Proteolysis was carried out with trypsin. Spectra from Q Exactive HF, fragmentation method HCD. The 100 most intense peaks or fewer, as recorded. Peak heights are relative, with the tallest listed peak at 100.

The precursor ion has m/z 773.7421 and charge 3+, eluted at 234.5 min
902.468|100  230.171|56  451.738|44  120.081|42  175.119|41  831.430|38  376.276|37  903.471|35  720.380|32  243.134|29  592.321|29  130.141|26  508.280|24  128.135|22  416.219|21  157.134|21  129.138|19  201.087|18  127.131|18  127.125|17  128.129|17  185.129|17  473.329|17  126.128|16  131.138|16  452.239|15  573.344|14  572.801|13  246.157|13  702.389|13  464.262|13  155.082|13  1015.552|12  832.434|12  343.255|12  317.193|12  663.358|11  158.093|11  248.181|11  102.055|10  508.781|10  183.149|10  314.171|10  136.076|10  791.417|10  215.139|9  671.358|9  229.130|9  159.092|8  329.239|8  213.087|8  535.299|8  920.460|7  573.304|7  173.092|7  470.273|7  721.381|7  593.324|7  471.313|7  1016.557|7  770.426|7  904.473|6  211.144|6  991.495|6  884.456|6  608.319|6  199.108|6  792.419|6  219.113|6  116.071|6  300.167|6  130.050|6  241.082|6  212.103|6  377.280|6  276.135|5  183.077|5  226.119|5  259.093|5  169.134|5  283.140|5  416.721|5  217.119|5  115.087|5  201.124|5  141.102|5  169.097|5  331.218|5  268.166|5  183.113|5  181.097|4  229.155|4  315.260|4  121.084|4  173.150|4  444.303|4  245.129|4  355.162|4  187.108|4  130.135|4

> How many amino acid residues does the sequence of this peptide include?
Number of residues: 21.

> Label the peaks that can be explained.
175.119	y1 +R
246.157	y2 +A
317.193	y3 +A
464.262	y4 +F
535.299	y5 +A
592.321	y6 +G
663.358	y7 +A
720.380	y8 +G
791.417	y9 +A
920.460	y10 +E
991.495	y11 +A
343.255	b1 +(+229.16)-L
444.303	b2 +T
573.344	b3 +E
702.389	b4 +E
831.430	b5 +E
902.468	b6 +A
1015.552	b7 +L
158.093	y1-NH3
229.130	y2-NH3
300.167	y3-NH3
884.456	b6-H2O
315.260	a1
157.134	internal-AL-CO
173.092	internal-EA-CO
183.077	internal-EA-H2O
185.129	internal-AL
201.087	internal-EA
215.139	internal-LE-CO
219.113	internal-AF
241.082	internal-EE-H2O
243.134	internal-LE
259.093	internal-EE
276.135	internal-GAF
314.171	internal-EAL
102.055	immonium E
120.081	immonium F
230.171	whole tag
126.128	tag reporter
127.125	tag reporter
127.131	tag reporter
128.129	tag reporter
128.135	tag reporter
129.138	tag reporter
130.135	tag reporter
130.141	tag reporter
131.138	tag reporter
121.084	immonium F iso1
593.324	y6 iso1
721.381	y8 iso1
792.419	y9 iso1
832.434	b5 iso1
903.471	b6 iso1
904.473	b6 iso2
1016.557	b7 iso1

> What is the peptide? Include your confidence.
(+229.16)-LTEEEALEALAEAGAGAFAAR (99%)

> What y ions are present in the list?
y1, y2, y3, y4, y5, y6, y7, y8, y9, y10 and y11.

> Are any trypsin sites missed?
None.

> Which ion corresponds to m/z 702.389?
The peak at m/z 702.389 belongs to b4, i.e. the first 4 residues (LTEE), charge 1+.